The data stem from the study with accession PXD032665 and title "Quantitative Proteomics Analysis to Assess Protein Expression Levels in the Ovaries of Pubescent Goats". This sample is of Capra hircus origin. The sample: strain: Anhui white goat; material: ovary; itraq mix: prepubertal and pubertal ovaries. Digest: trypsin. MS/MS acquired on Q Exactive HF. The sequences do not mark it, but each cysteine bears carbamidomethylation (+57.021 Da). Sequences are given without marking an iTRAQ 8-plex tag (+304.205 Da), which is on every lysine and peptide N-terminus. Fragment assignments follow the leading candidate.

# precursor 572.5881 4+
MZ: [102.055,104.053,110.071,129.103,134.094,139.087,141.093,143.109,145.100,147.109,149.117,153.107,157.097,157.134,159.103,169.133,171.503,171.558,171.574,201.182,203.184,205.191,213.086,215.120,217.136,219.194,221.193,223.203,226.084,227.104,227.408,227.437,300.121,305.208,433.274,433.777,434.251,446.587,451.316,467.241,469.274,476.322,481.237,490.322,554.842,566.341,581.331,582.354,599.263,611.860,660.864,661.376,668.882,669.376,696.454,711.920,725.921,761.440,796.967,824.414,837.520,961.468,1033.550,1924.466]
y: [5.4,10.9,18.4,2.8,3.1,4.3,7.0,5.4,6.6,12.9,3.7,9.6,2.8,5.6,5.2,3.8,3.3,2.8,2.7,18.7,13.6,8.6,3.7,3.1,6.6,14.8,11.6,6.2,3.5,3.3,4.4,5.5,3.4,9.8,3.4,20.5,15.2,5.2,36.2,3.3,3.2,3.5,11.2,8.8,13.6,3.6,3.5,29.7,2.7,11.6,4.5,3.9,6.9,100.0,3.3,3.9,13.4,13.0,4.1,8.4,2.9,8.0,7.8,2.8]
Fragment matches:
451.316 → y1
582.354 → y2
837.520 → y5
434.251 → b1
433.777 → b2 2+
490.322 → b3 2+
554.842 → b4 2+
611.860 → b5 2+
669.376 → b6 2+
725.921 → b7 2+
761.440 → b8 2+
796.967 → b9 2+
581.331 → y8-H2O 2+
660.864 → b6-NH3 2+
102.055 → immonium E
104.053 → immonium M
Interpretation: EKLENDIAAIMK
Conf.: secure
Precursor error: -6.7 ppm
Matched intensity: 50%
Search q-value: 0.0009
Observed mass: 2286.323 Da
Order not fixed by the main ion series: none